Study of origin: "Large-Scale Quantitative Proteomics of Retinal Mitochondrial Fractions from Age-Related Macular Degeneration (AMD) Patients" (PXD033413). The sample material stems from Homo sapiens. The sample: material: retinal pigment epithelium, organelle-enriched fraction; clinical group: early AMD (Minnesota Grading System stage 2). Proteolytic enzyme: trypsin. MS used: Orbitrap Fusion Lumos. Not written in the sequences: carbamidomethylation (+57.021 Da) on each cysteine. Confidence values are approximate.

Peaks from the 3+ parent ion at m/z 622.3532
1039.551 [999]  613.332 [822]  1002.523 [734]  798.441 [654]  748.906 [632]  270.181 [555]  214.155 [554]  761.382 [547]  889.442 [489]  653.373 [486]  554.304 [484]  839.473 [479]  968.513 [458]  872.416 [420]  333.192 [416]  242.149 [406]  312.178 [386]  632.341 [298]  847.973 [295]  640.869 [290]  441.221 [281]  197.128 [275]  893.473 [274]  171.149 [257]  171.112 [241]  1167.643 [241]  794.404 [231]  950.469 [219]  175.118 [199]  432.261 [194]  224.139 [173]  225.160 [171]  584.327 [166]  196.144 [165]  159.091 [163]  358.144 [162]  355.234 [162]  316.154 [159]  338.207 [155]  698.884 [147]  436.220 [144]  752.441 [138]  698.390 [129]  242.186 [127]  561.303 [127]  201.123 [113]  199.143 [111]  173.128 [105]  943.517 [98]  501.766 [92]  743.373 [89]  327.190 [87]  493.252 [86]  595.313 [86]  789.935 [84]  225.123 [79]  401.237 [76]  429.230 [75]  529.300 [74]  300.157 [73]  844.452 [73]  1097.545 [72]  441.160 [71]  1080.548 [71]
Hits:
* GLVVTDLKAESVVLEHR [near certain, 99%]
Modified residues: none | Molecular formula: C82H141N23O26 | Error: -2.2 ppm | Explained intensity: 47% | Backbone bonds with an ion: 14 of 16 | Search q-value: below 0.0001 | Protein: Chitinase domain-containing protein 1 (CHID1, Q9BWS9) | Residues: 49-65
Identified fragments: [(175.118, "y1"), (312.178, "y2"), (441.221, "y3"), (554.304, "y4"), (653.373, "y5"), (327.190, "y5^2"), (752.441, "y6"), (839.473, "y7"), (968.513, "y8"), (1039.551, "y9"), (1167.643, "y10"), (584.327, "y10^2"), (640.869, "y11^2"), (748.906, "y13^2"), (798.441, "y14^2"), (847.973, "y15^2"), (171.112, "b2"), (270.181, "b3"), (242.186, "a3"), (171.149, "int VV-CO"), (173.128, "int VT-CO"), (199.143, "int VV"), (201.123, "int VT")]
Probably mixed in: QLLQEAEVWK (2+), giving b2 242.149, y2 333.192, b3 355.234, y3 432.261, y4 561.303, y5 632.341, y6 761.382, y7 889.442, y8 1002.523